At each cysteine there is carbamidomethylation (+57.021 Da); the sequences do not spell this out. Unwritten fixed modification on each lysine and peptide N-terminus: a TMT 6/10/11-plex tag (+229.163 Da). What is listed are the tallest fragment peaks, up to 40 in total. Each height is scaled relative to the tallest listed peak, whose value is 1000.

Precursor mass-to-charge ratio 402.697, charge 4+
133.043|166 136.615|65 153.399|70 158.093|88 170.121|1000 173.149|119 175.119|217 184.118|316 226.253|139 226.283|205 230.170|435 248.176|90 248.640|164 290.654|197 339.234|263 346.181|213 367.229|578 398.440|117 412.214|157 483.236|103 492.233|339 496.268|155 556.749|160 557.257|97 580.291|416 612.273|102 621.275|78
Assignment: HEECSRPHNGR
Certainty: high
Formula: C61[13C]4H103N24[15N]O21S; Calculated mass: 1606.7586 Da; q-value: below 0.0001; From protein: THO complex subunit 6 (THOC6, Q86W42); Position in protein: 211-221; Neutral mass: 1606.759 Da
Fragment annotation: 133.043 imm. C(cam), 158.093 y1-17, 175.119 y1, 184.118 b1^2+, 230.170 cleaved tag, 248.640 b2^2+, 290.654 y5^2+, 339.234 a1, 346.181 y3, 367.229 b1, 398.440 precursor-17^4+, 412.214 y7^2+, 483.236 y4, 492.233 y8^2+, 496.268 b2, 556.749 y9^2+, 580.291 y5, 612.273 y10-18^2+, 621.275 y10^2+

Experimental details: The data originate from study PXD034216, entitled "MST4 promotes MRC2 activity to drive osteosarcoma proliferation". Taxonomy: Homo sapiens. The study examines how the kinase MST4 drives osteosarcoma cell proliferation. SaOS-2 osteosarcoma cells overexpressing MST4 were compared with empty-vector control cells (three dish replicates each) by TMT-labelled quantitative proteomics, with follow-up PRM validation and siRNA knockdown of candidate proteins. Sample details: strain: SaOS-2; material: osteosarcoma cells; tmt mix: MST4 overexpression and empty vector control, three replicates each. Protease used: trypsin. Spectra from Orbitrap Fusion, fragmentation method HCD.